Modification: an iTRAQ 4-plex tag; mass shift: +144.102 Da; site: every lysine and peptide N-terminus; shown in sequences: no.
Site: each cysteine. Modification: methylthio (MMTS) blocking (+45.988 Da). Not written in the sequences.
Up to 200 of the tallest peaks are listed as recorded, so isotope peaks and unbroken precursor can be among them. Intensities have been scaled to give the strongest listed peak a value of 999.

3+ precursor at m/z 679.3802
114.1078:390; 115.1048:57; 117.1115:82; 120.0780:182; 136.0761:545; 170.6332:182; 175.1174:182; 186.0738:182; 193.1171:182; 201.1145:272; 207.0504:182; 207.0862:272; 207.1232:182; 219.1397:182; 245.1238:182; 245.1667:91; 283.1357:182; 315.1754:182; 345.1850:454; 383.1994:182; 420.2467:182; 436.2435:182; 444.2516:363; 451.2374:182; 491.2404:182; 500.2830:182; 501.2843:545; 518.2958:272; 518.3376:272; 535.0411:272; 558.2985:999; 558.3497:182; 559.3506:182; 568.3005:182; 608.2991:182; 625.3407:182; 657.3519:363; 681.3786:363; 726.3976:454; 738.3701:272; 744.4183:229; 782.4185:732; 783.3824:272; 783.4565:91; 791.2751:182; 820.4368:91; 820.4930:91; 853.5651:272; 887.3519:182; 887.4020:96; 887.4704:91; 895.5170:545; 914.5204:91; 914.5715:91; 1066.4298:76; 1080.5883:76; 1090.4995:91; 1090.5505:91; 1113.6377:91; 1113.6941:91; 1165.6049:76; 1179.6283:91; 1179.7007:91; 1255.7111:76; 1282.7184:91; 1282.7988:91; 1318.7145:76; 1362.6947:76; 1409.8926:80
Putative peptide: EAVNVSLGNLLTYPFVR, probability 99%
Modified residues: only the fixed ones; Precursor mass error: -1.8 ppm; Share of listed intensity explained: 50%; Cleavages seen: 12 of 16; Precursor neutral mass: 2035.119 Da; Order not shown by the fragments: E1-A2, N9-L10, P14-V16
Peaks accounted for: 175.12 = y1, 518.30 = y4, 681.38 = y5, 782.42 = y6, 895.52 = y7, 1179.63 = y10, 345.19 = b2, 444.25 = b3, 558.30 = b4, 657.35 = b5, 744.42 = b6, 914.52 = b8, 501.28 = y4-NH3, 383.20 = y6-NH3^2, 1362.69 = y12-NH3, 726.40 = b6-H2O, 245.12 = internal PF, 120.08 = Imm-F, 136.08 = Imm-Y, 114.11 = tag reporter, 115.10 = tag reporter, 117.11 = tag reporter

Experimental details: The sample analysed here came from Corchorus olitorius. Experimental condition: run type: fraction series; material: seedling extracellular matrix; extract: CaCl2-extracted cell wall proteins; itraq mix: uninfected control (114), Macrophomina phaseolina infected 24 h (115), 48 h (116), 96 h (117); fraction: SCX fraction 5. The proteins underwent trypsin digestion. MS instrument: TripleTOF 6600.